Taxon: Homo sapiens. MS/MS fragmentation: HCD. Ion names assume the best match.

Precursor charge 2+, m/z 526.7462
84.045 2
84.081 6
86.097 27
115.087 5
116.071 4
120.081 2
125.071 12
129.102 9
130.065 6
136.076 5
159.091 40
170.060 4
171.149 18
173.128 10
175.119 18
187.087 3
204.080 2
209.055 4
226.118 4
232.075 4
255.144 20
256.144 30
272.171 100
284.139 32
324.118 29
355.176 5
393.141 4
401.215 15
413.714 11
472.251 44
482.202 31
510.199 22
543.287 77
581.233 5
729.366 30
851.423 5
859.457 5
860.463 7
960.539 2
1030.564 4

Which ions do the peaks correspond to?
272.171 = y2; 543.287 = y5; 472.251 = y4; 159.091 = Imm-W; 284.139 = internal PW; 482.202 = a4; 256.144 = internal PW-CO; 729.366 = y6; 324.118 = b3; 510.199 = b4; 255.144 = y2-NH3; 175.119 = y1; 401.215 = y3; 413.714 = y7++; 355.176 = internal PWA; 581.233 = b5; 209.055 = b2-H2O; 84.045 = a1

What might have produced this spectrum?
[-17.0265]-QDPWAAEPR [90%]

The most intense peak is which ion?
m/z 272.171 is labelled y2, which refers to the last 2 residues (PR), charge 1+.

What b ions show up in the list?
b3, b4 and b5.

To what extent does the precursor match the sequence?
m/z calculated: 526.7434. Resulting error: +5.3 ppm.

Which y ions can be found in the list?
y1, y2, y3, y4, y5, y6 and y7.